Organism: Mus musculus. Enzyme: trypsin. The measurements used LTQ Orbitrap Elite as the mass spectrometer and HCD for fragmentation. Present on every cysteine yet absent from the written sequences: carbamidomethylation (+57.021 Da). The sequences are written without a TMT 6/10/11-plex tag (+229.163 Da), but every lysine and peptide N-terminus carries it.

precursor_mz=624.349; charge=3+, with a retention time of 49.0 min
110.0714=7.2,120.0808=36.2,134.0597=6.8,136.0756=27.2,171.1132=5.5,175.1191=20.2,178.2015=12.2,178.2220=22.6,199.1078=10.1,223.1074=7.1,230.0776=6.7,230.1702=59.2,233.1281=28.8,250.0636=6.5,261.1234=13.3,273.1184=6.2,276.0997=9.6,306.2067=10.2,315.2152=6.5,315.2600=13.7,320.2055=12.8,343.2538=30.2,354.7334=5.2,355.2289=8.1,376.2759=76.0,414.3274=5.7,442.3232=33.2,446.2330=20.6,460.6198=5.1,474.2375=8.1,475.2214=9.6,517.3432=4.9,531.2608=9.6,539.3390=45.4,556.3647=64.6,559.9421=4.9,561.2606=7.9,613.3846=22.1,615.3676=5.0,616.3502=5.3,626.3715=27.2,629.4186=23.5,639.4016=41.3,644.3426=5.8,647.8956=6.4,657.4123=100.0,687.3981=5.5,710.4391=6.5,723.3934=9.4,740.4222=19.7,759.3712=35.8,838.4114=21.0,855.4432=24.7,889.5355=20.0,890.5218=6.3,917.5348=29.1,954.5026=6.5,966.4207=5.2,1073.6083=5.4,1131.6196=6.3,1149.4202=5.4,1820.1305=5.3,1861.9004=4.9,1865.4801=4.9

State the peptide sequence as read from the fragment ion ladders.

Precursor record: m/z 624.349 | charge 3+ | neutral mass 1870.025 Da.

y ladder as read from the C-terminus, with water plus a proton (19.018) as the base:
y1 376.2759: +357.2581 = K(+229.16)
y2 539.3390: +163.0631 = Y
y3 626.3715: +87.0325 = S
y4 740.4222: +114.0507 = N
y5 855.4432: +115.0210 = D
y6 954.5026: +99.0594 = V
Remainder from the last y ion to MH+: 916.53 = a gap, left open

b ladder as read from the N-terminus, with a proton (1.007) as the base:
b1 343.2538: +342.2465 = L/I with the terminal +229.16
b2 442.3232: +99.0694 = V
b3 556.3647: +114.0415 = N
b4 657.4123: +101.0476 = T
b6 917.5348: +260.1225 = a gap, perhaps L/I + M(+15.99), or P + Y
b8 1131.6196: +214.0848 = a gap, perhaps D + V

Reading, N- to C-terminus: LVNT[260.1225 Da]VDNSYK (unresolved stretches are given as masses). Read L as L or I.

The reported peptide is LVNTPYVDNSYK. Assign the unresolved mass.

The gap of 260.1225 is PY, calculated 260.116.
Calculated mass 1870.024 Da; observed 1870.025 Da.

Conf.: 99%
Annotation: 136.0756 [imm Y]; 171.1132 [TP-CO internal]; 199.1078 [TP internal]; 230.0776 [DN internal]; 230.1702 [intact tag]; 233.1281 [PY-CO internal]; 261.1234 [PY internal]; 315.2600 [a1]; 343.2538 [b1]; 376.2759 [y1]; 414.3274 [a2]; 442.3232 [b2]; 475.2214 [PYVD internal]; 539.3390 [y2]; 556.3647 [b3]; 626.3715 [y3]; 629.4186 [a4]; 639.4016 [b4-H2O]; 657.4123 [b4]; 723.3934 [y4-NH3]; 740.4222 [y4]; 838.4114 [y5-NH3]; 855.4432 [y5]; 889.5355 [a6]; 917.5348 [b6]; 954.5026 [y6]; 1131.6196 [b8]